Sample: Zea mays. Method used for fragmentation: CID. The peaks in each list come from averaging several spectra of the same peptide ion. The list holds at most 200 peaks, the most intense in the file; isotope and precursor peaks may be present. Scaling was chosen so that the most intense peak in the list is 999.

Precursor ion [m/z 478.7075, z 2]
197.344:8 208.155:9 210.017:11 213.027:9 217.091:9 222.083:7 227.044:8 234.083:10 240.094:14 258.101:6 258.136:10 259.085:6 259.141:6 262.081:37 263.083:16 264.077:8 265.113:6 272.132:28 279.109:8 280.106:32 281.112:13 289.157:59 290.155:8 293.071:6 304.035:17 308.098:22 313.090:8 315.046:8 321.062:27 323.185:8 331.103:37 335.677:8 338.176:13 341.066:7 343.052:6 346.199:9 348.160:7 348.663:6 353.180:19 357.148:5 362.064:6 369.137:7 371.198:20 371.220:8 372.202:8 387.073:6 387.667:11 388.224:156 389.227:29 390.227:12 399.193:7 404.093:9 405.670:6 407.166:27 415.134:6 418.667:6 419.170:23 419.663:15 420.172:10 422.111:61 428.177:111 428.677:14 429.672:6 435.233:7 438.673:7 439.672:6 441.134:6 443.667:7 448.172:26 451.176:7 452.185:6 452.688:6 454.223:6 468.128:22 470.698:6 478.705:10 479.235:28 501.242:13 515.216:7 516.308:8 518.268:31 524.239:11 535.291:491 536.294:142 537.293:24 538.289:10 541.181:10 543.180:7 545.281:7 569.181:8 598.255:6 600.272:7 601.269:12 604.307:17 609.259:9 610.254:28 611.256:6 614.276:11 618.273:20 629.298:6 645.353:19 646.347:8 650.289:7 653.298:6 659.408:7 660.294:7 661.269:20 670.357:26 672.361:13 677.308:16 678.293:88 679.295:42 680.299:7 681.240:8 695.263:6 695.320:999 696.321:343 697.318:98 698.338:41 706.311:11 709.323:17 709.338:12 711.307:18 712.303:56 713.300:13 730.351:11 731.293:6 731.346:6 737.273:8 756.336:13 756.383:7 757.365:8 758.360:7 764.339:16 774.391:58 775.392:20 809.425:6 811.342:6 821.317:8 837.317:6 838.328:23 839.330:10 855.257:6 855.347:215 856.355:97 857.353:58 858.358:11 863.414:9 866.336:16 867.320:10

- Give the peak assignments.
  289.157 → y2 +NR
388.224 → y3 +V
535.291 → y4 +F
695.320 → y5 +C(+57.02)
348.160 → y5(2+)
855.347 → y6 +C(+57.02)
428.177 → y6(2+)
262.081 → b2 +TC(+57.02)
422.111 → b3 +C(+57.02)
569.181 → b4 +F
272.132 → y2-NH3
371.198 → y3-NH3
518.268 → y4-NH3
678.293 → y5-NH3
838.328 → y6-NH3
419.663 → y6-NH3(2+)
541.181 → a4
478.705 → precursor(2+)
280.106 → internal-C(+57.02)F-CO
293.071 → internal-C(+57.02)C(+57.02)-CO
308.098 → internal-C(+57.02)F
321.062 → internal-C(+57.02)C(+57.02)
407.166 → internal-C(+57.02)FV
468.128 → internal-C(+57.02)C(+57.02)F
263.083 → b2 M+1
281.112 → internal-C(+57.02)F-CO M+1
290.155 → y2 M+1
372.202 → y3-NH3 M+1
389.227 → y3 M+1
390.227 → y3 M+2
420.172 → y6-NH3(2+) M+1
428.677 → y6(2+) M+1
536.294 → y4 M+1
537.293 → y4 M+2
538.289 → y4 M+3
679.295 → y5-NH3 M+1
680.299 → y5-NH3 M+2
696.321 → y5 M+1
697.318 → y5 M+2
839.330 → y6-NH3 M+1
856.355 → y6 M+1
857.353 → y6 M+2
858.358 → y6 M+3

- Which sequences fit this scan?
  TC(+57.02)C(+57.02)FVNR [confident]

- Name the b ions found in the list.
  b2, b3 and b4.

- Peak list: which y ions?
  y2, y3, y4, y5 and y6.

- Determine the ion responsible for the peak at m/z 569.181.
  Peak m/z 569.181 -> b4: the first 4 residues (TCCF), charge 1+.